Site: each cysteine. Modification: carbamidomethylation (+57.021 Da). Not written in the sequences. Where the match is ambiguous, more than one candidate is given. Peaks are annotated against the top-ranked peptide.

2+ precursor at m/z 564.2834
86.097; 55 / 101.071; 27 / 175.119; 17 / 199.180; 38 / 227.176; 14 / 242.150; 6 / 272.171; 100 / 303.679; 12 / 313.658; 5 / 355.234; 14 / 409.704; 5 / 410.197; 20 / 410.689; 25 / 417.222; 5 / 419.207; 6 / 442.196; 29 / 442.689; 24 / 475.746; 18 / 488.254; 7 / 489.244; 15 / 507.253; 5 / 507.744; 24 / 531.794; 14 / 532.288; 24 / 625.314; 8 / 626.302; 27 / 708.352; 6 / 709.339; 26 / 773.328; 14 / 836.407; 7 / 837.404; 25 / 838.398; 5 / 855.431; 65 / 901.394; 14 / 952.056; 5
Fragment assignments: {"imm L/I": 86.10, "a2+": 199.18, "y7-H2O++": 442.20, "y5+": 626.30, "imm Q": 101.07, "y6-CH4SO+": 709.34, "y7-NH3++": 442.69, "y8++": 507.74, "parent-CH4SO++": 532.29, "y8-CH4SO++": 475.75, "y1+": 175.12, "y4+": 489.24, "b3+": 355.23, "y7+": 901.39, "y6+": 773.33, "b2+": 227.18, "internal-LQ": 242.15, "y5++": 313.66}
Proposed peptide: ILQM(+15.99)HANER (almost certain, 99%)
Calculated monoisotopic mass: 1126.5553 Da | Precursor mass error: -2.7 ppm | Cleavages seen: 6 of 8 | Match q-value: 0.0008 | Observed mass: 1126.552 Da | Residues whose order the peaks leave open: A6-E8

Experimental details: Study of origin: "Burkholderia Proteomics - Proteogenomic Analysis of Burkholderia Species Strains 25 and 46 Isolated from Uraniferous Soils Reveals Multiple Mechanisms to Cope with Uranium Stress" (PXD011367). The material is from Burkholderia sp. H5.7(2011). Recorded for this sample: strain: SRS-46; genome: SAMN08567954; material: cells; treatment: untreated (no uranium); dose: 0 µM uranium; time: 1 day; medium: 4 M medium with 0.04% yeast extract. The proteins underwent trypsin digestion. The instrument in this experiment was Q Exactive.